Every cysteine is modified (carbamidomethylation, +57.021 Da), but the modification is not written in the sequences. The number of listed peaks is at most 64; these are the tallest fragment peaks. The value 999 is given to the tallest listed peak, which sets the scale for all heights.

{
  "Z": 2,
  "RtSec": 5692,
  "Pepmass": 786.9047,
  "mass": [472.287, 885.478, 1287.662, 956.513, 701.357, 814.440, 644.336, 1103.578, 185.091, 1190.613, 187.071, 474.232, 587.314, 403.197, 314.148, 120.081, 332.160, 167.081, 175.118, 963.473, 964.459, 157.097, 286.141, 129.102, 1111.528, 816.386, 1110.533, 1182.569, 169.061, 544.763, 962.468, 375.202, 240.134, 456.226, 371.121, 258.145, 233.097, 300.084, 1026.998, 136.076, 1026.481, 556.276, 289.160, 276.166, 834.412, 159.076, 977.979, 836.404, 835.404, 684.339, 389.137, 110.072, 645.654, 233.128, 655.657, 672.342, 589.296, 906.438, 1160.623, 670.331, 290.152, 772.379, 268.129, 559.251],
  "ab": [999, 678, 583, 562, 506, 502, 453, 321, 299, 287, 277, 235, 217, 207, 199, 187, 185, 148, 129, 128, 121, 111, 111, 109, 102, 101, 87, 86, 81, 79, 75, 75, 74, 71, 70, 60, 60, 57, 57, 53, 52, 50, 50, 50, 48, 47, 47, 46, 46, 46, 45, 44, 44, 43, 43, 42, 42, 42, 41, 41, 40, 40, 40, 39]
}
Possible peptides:
* EGVPSFAAINDPVTR (confident, 99%)
Chemical formula: C69H109N19O23
Matched intensity: 78%
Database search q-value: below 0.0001
From protein: 16S rRNA (cytosine(967)-C(5))-methyltransferase (BATR1942_05665, A0ABM5LW38)
Residues: 129-143
Species: Bacillus atrophaeus
Measured neutral mass: 1571.795 Da
Residues whose order the peaks leave open: E1-G2, P12-V13
Labelled peaks:
175.118 → y1
276.166 → y2
472.287 → y4
587.314 → y5
701.357 → y6
814.440 → y7
885.478 → y8
956.513 → y9
1103.578 → y10
1190.613 → y11
1287.662 → y12
644.336 → y12++
187.071 → b2
286.141 → b3
169.061 → b2-H2O
268.129 → b3-H2O
159.076 → a2
258.145 → a3
129.102 → internal GV-CO
157.097 → internal GV
167.081 → internal PS-H2O
185.091 → internal PS
290.152 → internal FAA
314.148 → internal PSF-H2O
332.160 → internal PSF
403.197 → internal PSFA
474.232 → internal PSFAA
120.081 → F immonium

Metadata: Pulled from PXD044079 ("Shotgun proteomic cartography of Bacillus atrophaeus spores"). Source species: Bacillus atrophaeus ATCC 9372. Sample details: strain: ATCC 9372; material: spores; extract: SDS-PAGE single band, trypsin digest. Protease used: trypsin. Instrument: Q Exactive HF.